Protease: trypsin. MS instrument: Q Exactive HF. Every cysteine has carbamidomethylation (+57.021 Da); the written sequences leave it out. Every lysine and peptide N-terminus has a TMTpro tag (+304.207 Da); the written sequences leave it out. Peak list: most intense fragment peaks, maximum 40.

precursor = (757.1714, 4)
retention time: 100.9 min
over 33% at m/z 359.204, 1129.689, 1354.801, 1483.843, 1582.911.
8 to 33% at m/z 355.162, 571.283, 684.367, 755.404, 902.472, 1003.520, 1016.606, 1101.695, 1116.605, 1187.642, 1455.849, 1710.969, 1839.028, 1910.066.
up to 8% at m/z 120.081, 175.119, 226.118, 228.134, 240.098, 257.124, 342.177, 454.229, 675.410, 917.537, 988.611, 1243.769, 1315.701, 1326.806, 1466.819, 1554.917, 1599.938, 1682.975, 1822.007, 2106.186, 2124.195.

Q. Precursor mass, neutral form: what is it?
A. M = (m/z − 1.00728) × 4 = 3024.656 Da.

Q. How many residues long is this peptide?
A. Peptide length = 24 residues.

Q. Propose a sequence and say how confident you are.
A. RVDIEVLPQEVQQALTFALPDPSR
Confidence in the match: confident, 99%

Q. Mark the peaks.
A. F immonium = 120.081, y1+ = 175.119, PQ internal = 226.118, VQ internal = 228.134, QQ internal = 257.124, y3-NH3+ = 342.177, PQE internal = 355.162, y3+ = 359.204, PQEV internal = 454.229, y5+ = 571.283, b3+ = 675.410, y6+ = 684.367, y7+ = 755.404, y8+ = 902.472, b5+ = 917.537, a6+ = 988.611, y9+ = 1003.520, b6+ = 1016.606, a7+ = 1101.695, y10+ = 1116.605, b7+ = 1129.689, y11+ = 1187.642, y12+ = 1315.701, a9+ = 1326.806, b9+ = 1354.801, a10+ = 1455.849, b10-NH3+ = 1466.819, b10+ = 1483.843, a11+ = 1554.917, b11+ = 1582.911, a12+ = 1682.975, b12+ = 1710.969, b13-NH3+ = 1822.007, b13+ = 1839.028, b14+ = 1910.066, b16-H2O+ = 2106.186, b16+ = 2124.195

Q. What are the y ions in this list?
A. y1, y3, y5, y6, y7, y8, y9, y10, y11 and y12.

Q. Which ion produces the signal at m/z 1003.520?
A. The peak at m/z 1003.520 comes from y9+, that is, the last 9 residues (TFALPDPSR), charge 1+.

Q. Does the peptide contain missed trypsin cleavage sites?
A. The number of missed sites is 1: after R1.

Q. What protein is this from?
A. MAP kinase-activating death domain protein (Madd, O08873), residues 265 to 288.